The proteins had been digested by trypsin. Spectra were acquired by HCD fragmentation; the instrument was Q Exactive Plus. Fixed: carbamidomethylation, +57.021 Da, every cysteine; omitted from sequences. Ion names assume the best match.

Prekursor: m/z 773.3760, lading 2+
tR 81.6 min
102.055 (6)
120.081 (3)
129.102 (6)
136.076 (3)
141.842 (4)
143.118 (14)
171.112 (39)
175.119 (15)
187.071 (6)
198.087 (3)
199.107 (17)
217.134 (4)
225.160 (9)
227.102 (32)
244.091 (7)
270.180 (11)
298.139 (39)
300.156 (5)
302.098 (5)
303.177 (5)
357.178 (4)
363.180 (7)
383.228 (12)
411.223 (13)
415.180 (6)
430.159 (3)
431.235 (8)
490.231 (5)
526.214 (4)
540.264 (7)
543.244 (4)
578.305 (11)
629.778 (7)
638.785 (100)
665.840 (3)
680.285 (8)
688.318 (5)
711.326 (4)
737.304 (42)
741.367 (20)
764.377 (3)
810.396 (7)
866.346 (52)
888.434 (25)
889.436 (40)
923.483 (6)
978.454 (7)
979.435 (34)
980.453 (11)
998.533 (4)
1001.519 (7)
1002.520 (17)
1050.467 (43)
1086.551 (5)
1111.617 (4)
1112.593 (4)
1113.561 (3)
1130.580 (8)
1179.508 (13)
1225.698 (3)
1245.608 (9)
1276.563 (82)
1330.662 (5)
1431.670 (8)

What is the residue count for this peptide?
15 residues long.

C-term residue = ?
Arginine, R.

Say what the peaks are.
175.119 (y1); 363.180 (y3); 680.285 (y6); 737.304 (y7); 866.346 (y8); 979.435 (y9); 1050.467 (y10); 1179.508 (y11); 1276.563 (y12); 638.785 (y12 2+); 688.318 (y13 2+); 171.112 (b2); 270.180 (b3); 923.483 (b10); 629.778 (y12-H2O 2+); 143.118 (a2); 187.071 (internal EG); 199.107 (internal PE-CO); 227.102 (internal PE); 244.091 (internal EGG); 298.139 (internal PEA); 300.156 (internal IEG); 357.178 (internal IEGG); 411.223 (internal PEAI); 540.264 (internal PEAIE); 102.055 (imm. E)

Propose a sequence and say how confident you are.
* GLVPEAIEGGMEGMR (prob. 99%)

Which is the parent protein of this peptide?
peptidylprolyl isomerase (AXG93_2960s1260, A0A176W7B4), residues 177 to 191.